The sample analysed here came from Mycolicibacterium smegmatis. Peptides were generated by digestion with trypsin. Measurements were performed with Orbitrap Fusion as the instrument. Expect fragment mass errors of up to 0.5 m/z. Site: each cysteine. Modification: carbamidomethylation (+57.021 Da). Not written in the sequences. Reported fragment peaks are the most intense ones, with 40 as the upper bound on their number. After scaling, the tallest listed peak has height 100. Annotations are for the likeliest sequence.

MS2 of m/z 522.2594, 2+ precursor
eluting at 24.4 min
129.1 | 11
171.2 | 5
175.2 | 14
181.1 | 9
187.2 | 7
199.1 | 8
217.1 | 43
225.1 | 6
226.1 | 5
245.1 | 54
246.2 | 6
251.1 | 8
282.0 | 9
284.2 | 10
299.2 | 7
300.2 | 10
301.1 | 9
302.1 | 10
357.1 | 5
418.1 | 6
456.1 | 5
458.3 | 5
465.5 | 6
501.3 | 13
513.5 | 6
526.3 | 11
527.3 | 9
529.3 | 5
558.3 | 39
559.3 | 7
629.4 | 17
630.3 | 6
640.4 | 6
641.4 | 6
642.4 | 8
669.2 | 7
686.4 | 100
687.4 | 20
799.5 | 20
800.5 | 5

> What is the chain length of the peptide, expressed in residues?
10 residues.

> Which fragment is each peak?
175.2 y1, 217.1 a2, 245.1 b2, 458.3 a5, 501.3 y4, 558.3 y5, 559.3 y5 13C, 629.4 y6, 630.3 y6 13C, 640.4 b7, 686.4 y7, 687.4 y7 13C, 799.5 y8, 800.5 y8 13C

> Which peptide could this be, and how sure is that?
DELGAGPQTR 99%

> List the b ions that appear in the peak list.
b2 and b7.

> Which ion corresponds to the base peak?
You are looking at y7 at m/z 686.4, which corresponds to the last 7 residues (GAGPQTR), charge 1+.

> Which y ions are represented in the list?
y1, y4, y5, y6, y7 and y8.

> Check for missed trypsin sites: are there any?
It has none.